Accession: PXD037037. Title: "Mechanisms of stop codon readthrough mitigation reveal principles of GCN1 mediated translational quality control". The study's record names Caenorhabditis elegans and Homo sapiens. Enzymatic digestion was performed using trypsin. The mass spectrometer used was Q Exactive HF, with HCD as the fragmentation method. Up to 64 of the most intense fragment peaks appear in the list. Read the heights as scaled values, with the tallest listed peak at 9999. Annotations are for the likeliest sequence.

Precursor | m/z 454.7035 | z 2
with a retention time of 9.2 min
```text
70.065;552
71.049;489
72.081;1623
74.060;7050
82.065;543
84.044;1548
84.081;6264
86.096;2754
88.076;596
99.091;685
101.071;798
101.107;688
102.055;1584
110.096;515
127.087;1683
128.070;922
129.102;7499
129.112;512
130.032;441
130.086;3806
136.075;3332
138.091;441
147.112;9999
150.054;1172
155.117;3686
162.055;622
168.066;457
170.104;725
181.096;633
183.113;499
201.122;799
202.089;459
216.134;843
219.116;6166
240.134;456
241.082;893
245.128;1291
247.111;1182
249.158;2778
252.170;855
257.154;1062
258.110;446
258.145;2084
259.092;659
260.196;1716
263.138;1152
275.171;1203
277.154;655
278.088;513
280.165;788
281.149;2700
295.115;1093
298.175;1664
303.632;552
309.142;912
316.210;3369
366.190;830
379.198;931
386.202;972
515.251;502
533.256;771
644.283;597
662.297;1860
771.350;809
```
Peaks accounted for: imm(V) (72.081), imm(E-H2O) (84.044), imm(K-NH3) (84.081), imm(Q) (101.071), imm(K) (101.107), imm(E) (102.055), y1-H2O (129.102), y1-NH3 (130.086), y1 (147.112), b2-CH4SO (183.113), a2 (219.116), b2 (247.111), y2-NH3 (258.145), y2 (275.171), y3-H2O (386.202), y4 (533.256), y5-H2O (644.283), y5 (662.297)
Possible sequences:
  M(+15.99)VEEEQK (0.99)
Elemental formula: C36H61N9O16S | Calculated mass: 907.3957 Da | Mass error: -3.6 ppm | Matched intensity: 47% | Bond coverage: 4 of 6 | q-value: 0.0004 | Protein match: Pericentriolar material 1 protein (PCM1, Q15154) | Position in protein: 1985-1991 | Taxon: Homo sapiens | Neutral mass: 907.392 Da